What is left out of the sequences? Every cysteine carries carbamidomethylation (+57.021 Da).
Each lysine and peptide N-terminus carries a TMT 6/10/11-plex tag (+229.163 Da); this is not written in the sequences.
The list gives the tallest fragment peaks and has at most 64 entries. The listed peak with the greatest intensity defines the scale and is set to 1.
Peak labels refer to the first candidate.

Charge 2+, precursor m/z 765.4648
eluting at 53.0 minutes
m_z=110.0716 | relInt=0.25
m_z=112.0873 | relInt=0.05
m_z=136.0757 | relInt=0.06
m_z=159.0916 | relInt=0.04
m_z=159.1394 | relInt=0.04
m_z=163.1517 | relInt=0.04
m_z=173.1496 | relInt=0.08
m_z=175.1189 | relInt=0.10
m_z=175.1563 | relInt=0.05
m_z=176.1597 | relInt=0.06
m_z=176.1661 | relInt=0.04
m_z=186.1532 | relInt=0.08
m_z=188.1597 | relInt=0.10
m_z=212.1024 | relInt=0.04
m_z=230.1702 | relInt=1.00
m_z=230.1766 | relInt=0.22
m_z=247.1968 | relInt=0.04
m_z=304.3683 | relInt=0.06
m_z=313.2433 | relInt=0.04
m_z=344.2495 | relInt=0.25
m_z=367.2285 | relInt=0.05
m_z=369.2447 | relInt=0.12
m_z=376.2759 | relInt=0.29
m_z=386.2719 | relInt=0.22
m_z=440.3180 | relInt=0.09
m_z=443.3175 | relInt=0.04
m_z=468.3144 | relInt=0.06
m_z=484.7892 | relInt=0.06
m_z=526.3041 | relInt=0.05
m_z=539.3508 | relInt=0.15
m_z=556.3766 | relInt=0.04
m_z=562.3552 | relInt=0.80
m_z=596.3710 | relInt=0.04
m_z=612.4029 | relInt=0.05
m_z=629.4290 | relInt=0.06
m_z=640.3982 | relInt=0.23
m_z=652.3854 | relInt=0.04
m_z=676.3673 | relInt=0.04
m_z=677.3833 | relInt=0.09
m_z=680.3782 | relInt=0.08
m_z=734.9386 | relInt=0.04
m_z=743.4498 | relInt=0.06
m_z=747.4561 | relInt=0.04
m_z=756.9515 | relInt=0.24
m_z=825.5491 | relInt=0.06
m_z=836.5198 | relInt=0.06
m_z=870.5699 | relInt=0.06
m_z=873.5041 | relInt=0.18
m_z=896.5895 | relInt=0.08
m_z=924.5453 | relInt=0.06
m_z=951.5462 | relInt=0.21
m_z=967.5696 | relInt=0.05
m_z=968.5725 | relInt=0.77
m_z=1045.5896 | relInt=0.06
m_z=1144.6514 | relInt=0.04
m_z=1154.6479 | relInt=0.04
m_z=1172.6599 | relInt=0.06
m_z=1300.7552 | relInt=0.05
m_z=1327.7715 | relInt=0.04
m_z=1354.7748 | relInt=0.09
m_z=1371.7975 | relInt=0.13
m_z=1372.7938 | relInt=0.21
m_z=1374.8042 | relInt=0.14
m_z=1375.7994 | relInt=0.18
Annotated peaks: {"376.2759": "y1", "562.3552": "y2", "677.3833": "y3", "873.5041": "y5", "1045.5896": "y7", "1144.6514": "y8", "386.2719": "b1", "556.3766": "b3", "968.5725": "b7", "484.7892": "b7++", "1154.6479": "b8", "468.3144": "b2-NH3", "539.3508": "b3-NH3", "640.3982": "b4-NH3", "836.5198": "b6-NH3", "951.5462": "b7-NH3", "756.9515": "precursor-NH3++", "112.0873": "imm. R-NH3", "159.0916": "imm. W", "230.1702": "intact tag"}
Candidates:
1) RVATPVDWK (prob. 99%)
Modified residues: only the fixed ones | Chemical formula: C65[13C]8H118N16[15N]2O17 | Matched intensity: 57% | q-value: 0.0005 | Source protein: Peroxiredoxin-6 (PRDX6, P30041) | Protein's organism: Homo sapiens | Precursor neutral mass: 1528.915 Da | Order not shown by the fragments: P5-V6

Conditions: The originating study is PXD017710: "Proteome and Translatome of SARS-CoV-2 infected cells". organism=Homo sapiens. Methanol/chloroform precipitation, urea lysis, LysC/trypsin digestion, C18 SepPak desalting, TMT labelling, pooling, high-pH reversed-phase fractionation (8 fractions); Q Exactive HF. Recorded for this sample: run type: fraction series; material: cells; fraction: 7. Proteolysis: trypsin. Acquisition details: instrument Q Exactive HF, fragmentation HCD.